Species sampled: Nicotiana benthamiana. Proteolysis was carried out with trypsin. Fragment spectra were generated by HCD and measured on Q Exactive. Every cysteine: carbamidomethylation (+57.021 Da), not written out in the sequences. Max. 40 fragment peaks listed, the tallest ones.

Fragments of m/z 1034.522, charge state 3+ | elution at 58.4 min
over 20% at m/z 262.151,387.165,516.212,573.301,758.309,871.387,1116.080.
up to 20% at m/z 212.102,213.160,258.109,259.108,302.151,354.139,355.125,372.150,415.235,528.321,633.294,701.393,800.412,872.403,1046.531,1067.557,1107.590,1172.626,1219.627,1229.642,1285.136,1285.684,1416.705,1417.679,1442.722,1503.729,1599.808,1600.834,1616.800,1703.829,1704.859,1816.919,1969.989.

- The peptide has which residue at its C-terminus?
  R, that is, arginine.

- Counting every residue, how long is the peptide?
  28 residues long.

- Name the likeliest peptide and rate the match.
  (-17.03)-QFQEQNLPGFLLSLSGELASEEKPVDSR (99%)

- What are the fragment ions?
  int. QE at 258.11; b2 at 259.11; y2 at 262.15; int. PGF at 302.15; int. EQN-H2O at 354.14; int. EQN at 372.15; b3 at 387.17; int. LPGF at 415.24; b4 at 516.21; int. PGFLL at 528.32; y5 at 573.30; y6 at 701.39; b6 at 758.31; y15-NH3++ at 800.41; b7 at 871.39; y9 at 1046.53; y20++ at 1067.56; y21++ at 1116.08; y22++ at 1172.63; y23++ at 1229.64; y24-NH3++ at 1285.14; y13 at 1416.71; y14 at 1503.73; y15-NH3 at 1599.81; y15 at 1616.80; y16 at 1703.83; y17 at 1816.92

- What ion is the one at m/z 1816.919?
  mz=1816.919; ion=y17; description=the last 17 residues (LSLSGELASEEKPVDSR), charge 1+